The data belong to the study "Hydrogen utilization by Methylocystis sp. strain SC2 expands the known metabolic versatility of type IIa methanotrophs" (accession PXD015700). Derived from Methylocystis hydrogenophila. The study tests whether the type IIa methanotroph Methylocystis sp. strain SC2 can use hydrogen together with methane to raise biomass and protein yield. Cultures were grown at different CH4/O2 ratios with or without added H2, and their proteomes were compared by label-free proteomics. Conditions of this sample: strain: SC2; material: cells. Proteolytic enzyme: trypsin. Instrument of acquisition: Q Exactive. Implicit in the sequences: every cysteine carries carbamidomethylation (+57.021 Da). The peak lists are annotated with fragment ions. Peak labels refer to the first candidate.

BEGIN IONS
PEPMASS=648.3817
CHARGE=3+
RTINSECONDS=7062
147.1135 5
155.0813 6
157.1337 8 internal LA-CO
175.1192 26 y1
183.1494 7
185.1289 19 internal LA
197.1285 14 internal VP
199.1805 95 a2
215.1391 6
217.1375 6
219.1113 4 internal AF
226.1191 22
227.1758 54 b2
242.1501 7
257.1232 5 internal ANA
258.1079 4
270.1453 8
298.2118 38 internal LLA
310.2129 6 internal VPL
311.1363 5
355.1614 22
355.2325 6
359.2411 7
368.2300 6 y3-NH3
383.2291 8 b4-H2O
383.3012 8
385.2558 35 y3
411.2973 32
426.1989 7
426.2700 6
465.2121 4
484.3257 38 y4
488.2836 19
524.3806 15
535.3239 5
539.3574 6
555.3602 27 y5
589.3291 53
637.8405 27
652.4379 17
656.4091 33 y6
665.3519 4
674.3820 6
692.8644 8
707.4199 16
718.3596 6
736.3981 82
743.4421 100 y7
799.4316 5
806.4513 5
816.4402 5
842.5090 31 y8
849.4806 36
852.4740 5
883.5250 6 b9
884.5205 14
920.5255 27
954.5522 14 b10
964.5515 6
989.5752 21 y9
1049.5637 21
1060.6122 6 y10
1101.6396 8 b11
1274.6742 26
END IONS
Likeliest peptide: LLSSLLANAAFVSTAVPLR
Confidence: 0.99
Calculated mass: 1942.1251 Da | Bond coverage: 10 of 18 | Residues whose order the peaks leave open: S3-A9, P17-L18